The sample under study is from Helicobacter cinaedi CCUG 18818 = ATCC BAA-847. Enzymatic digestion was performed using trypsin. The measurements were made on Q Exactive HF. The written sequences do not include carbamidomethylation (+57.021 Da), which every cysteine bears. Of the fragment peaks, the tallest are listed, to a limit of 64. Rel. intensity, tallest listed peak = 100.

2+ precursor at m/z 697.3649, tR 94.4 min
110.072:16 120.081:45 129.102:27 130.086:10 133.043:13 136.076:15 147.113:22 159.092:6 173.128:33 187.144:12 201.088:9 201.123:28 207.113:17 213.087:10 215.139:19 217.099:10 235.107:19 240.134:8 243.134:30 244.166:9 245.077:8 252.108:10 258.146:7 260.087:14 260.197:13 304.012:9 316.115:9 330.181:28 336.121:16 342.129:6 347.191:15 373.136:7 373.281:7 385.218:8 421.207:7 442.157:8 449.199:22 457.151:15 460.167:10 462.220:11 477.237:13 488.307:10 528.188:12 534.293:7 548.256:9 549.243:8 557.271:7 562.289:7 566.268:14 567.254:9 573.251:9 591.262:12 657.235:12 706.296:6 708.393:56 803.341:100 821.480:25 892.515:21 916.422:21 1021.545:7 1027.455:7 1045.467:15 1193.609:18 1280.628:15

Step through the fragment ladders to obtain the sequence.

The precursor appears at m/z 697.3649 with charge 2+; its neutral mass is 1392.715 Da.

y series, C-terminal end first, starting from the mass of water plus a proton (19.018):
y1 147.113: +128.095 = K
y2 260.197: +113.084 = L/I
y3 373.281: +113.084 = L/I
y4 488.307: +115.026 = D
y6 708.393: +220.086 = a mass that would fit G + Y
y7 821.480: +113.087 = L/I
y8 892.515: +71.035 = A
y? 1193.609: +301.094 = a mass that would fit D + W
y? 1280.628: +87.019 = S
Whole peptide (MH+) minus the last y ion: 113.09 = L/I

The b ions, taken from the N-terminus, build up from a proton (1.007):
b2 201.123: +200.116 = a mass that would fit L/I + S, or T + V
b3 258.146: +57.023 = G
b? 573.251: +315.105 = a mass that would fit E + W

Between the cleavages of b 258.146 and y 892.515, by the precursor mass: 244.07 = a mass that would fit D + E, or M(+15.99) + P

These singly charged ions give only part of the sequence: LSG<244.07>AL<220.086>DLLK. Leu and Ile weigh the same, so both are written L.

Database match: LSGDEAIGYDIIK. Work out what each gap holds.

244.07: DE, 244.070 by calculation
220.086: GY, 220.085 by calculation
Peptide mass: 1392.714 Da (calculated).

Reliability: confident
Fragment ions:
129.102: y1-H2O
130.086: y1-NH3
136.076: Imm-Y
147.113: y1
173.128: a2
201.123: b2
240.134: b3-H2O
258.146: b3
260.087: internal-SGD
260.197: y2
316.115: internal-DEA
336.121: internal-GYD
373.136: internal-GDEA
373.281: y3
449.199: internal-IGYD
488.307: y4
573.251: b6
708.393: y6
821.480: y7
892.515: y8
1193.609: y11
1280.628: y12